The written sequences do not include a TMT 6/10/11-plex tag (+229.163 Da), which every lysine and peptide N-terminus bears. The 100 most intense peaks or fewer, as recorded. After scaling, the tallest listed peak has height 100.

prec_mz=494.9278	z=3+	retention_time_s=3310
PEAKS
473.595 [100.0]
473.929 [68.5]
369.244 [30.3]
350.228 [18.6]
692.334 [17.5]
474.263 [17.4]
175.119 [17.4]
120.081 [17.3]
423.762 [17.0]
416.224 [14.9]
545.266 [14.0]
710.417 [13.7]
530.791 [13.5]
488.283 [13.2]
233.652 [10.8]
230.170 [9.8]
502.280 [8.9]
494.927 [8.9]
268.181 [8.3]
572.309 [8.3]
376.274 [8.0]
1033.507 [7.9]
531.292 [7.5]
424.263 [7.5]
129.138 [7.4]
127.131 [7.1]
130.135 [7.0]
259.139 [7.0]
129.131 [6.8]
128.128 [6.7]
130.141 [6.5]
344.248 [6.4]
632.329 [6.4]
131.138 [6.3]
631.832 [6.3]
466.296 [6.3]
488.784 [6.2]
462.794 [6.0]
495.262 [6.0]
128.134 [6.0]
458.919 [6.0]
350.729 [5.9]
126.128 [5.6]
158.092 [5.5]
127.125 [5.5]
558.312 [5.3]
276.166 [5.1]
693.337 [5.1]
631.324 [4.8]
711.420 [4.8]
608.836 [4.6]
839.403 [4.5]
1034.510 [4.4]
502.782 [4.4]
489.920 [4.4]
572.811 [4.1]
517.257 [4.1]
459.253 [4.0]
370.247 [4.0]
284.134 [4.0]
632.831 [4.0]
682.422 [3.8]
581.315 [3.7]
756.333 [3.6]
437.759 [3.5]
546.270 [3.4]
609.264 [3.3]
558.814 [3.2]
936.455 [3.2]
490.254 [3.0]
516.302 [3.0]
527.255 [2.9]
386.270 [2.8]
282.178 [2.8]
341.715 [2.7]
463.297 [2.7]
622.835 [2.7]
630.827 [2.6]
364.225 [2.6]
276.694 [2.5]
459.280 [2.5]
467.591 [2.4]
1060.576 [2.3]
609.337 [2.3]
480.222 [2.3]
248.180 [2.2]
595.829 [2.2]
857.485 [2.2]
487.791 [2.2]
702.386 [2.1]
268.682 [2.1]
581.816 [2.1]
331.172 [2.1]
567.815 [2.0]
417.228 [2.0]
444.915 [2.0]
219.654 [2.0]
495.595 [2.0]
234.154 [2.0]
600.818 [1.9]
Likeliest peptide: RPPFFEGM[+15.9949]TR
Probability: 99%
Close rivals: none in contention
Theoretical neutral mass: 1481.7652 Da; Mass error: -2.5 ppm; Share of listed intensity explained: 66%; Bonds covered: 7 of 9; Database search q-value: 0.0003; Neutral mass: 1481.762 Da; Residues the ladder does not order: P2-F4
Peaks accounted for: Imm-F 120.08 | reporter ion 126.13 | reporter ion 127.13 | reporter ion 127.13 | reporter ion 128.13 | reporter ion 128.13 | reporter ion 129.13 | reporter ion 129.14 | reporter ion 130.14 | reporter ion 130.14 | reporter ion 131.14 | y1-NH3+ 158.09 | y1+ 175.12 | whole tag 230.17 | b2-NH3++ 233.65 | b2-NH3++ isotope 234.15 | y2-NH3+ 259.14 | y2+ 276.17 | b3-NH3++ 282.18 | b4++ 364.23 | b1+ 386.27 | y4-CH4SO+ 416.22 | y4-CH4SO+ isotope 417.23 | b5++ 437.76 | b2-NH3+ 466.30 | p-CH4SO+++ 473.60 | p-CH4SO+++ isotope 473.93 | p-CH4SO+++ 2nd isotope 474.26 | y4+ 480.22 | p+++ 494.93 | p+++ isotope 495.26 | p+++ 2nd isotope 495.60 | b6++ 502.28 | b6++ isotope 502.78 | b7++ 530.79 | b7++ isotope 531.29 | y5-CH4SO+ 545.27 | y5-CH4SO+ isotope 546.27 | y5+ 609.26 | y6-CH4SO+ 692.33 | y6-CH4SO+ isotope 693.34 | b4-NH3+ 710.42 | b4-NH3+ isotope 711.42 | y6+ 756.33 | y7-CH4SO+ 839.40 | b5-NH3+ 857.49 | y8-CH4SO+ 936.46 | y9-CH4SO+ 1033.51 | y9-CH4SO+ isotope 1034.51 | b7+ 1060.58

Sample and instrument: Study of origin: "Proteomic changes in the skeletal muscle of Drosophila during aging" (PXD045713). The sample material stems from Drosophila melanogaster. The sample: run type: fraction series; strain: w1118; material: thorax (skeletal muscle), male; mixed conditions: age 1 week and 8 weeks; fraction: 4. Proteolytic enzyme: trypsin. Mass spectrometer: Orbitrap Fusion. Fragmentation method: HCD.